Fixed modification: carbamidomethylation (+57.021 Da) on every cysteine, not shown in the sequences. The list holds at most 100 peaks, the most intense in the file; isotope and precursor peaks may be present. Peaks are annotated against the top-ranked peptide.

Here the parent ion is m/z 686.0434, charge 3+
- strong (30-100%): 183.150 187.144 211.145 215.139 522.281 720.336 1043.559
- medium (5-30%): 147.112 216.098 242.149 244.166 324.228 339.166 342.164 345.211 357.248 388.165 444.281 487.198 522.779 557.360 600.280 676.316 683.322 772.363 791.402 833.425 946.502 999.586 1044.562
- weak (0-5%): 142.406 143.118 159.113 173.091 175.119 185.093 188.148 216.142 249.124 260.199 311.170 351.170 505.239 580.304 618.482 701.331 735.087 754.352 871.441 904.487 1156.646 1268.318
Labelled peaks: 147.112 is y1 +K, 260.199 is y2 +L, 357.248 is y3 +P, 444.281 is y4 +S, 557.360 is y5 +L, 999.586 is y9, 487.198 is b6, 600.280 is b7 +I, 701.331 is b8 +T, 772.363 is b9 +A, 871.441 is b10 +V, 683.322 is b8-18, 754.352 is b9-18
Proposed peptides:
  P(ox)GGMGAITAVSVNQSLLSPLK (0.70)
  PGGM(ox)GAITAVSVNQSLLSPLK (0.25)
These differ only in where the modification sits.
Protein: Keratin, type II cytoskeletal 8 (KRT8, A0ABI8AMH6); Position in protein: 102-122; Organism: Felis catus

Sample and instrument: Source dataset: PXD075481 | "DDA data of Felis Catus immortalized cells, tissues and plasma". The biological material was derived from Felis catus. The sample: material: brain tissue; health: healthy. Proteolysis was carried out with trypsin. Spectra were acquired by HCD fragmentation; the instrument was Q Exactive HF.